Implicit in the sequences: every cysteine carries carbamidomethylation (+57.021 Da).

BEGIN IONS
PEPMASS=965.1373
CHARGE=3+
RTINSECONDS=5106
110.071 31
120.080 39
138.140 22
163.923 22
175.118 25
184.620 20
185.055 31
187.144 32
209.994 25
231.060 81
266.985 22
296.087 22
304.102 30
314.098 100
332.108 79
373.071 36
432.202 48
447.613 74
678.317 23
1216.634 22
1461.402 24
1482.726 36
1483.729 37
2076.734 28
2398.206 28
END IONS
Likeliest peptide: DDTIDFDYTVLLHELSTQEIIPCR (90%)
Mods: only the fixed ones
Chemical formula: C127H197N31O44S
Calculated monoisotopic mass: 2892.3851 Da
Precursor error: +1.7 ppm
Matched intensity: 53%
Protein match: Retinoic acid receptor responder protein 1 (RARRES1, P49788)
Position in protein: 228-251
Species: Homo sapiens
Residues the ladder does not order: I4-L12, H13-E14, L15-I21, P22-C23
Assignments: y1 at 175.12; y3 at 432.20; y10 at 1216.63; y12 at 1482.73; b2 at 231.06; b3 at 332.11; b3-H2O at 314.10; imm H at 110.07; imm F at 120.08; y12 iso1 at 1483.73

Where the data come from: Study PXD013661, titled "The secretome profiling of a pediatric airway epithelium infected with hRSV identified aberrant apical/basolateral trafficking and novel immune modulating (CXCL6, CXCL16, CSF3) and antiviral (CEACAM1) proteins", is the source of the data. Sample from Homo sapiens. TCA/acetone precipitation, RapiGest, reduction/alkylation, trypsin digestion, C18 stage-tip desalting; nanoLC (C18, 90 min gradient) on Q Exactive, data-dependent HCD, label-free. The sample: material: well-differentiated pediatric bronchial epithelial cell culture secretome; time: 96 hours post-infection. The sample was digested using trypsin. The spectra come from Q Exactive, and fragmentation was by HCD.